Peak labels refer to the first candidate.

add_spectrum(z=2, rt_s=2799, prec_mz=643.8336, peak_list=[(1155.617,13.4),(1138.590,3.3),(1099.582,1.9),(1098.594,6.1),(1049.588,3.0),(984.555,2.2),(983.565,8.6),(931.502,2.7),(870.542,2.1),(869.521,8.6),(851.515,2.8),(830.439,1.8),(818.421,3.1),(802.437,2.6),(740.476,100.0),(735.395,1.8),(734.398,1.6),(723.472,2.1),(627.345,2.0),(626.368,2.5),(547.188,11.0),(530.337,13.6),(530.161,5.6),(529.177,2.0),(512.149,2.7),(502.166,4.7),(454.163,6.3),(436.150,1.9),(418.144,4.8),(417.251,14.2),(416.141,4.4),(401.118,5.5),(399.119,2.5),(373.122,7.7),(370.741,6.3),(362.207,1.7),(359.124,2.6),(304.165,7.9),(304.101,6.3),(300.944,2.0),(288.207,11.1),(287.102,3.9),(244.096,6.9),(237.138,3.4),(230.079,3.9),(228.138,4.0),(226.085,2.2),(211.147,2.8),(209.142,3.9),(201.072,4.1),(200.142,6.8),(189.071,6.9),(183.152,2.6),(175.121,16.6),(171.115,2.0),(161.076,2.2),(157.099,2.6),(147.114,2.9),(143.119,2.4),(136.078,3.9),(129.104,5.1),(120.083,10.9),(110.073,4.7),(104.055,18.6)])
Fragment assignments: {"175.121": "y1", "304.165": "y2", "417.251": "y3", "530.337": "y4", "740.476": "y6", "370.741": "y6++", "869.521": "y7", "983.565": "y8", "1098.594": "y9", "1155.617": "y10", "189.071": "b2", "304.101": "b3", "418.144": "b4", "547.188": "b5", "851.515": "y7-H2O", "1138.590": "y10-NH3", "401.118": "b4-NH3", "529.177": "b5-H2O", "530.161": "b5-NH3", "161.076": "a2", "183.152": "PI-CO internal", "211.147": "PI internal", "226.085": "NE-H2O internal", "230.079": "DN internal", "244.096": "NE internal", "287.102": "GDN internal", "359.124": "DNE internal", "104.055": "immonium M"}
ID: MGDNEPILLER 0.99
PTMs: none | Monoisotopic mass: 1285.6336 Da | Precursor mass error: +14.8 ppm | Bonds covered: 9 of 10 | Observed mass: 1285.653 Da

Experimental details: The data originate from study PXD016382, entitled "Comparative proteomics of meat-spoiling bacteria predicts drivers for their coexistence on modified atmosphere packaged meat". Recorded for this sample: material: bacterial cells; medium: meat simulation medium; time: exponential growth phase. Proteins were cut into peptides with trypsin. Fragmentation: HCD; instrument: Q Exactive HF-X.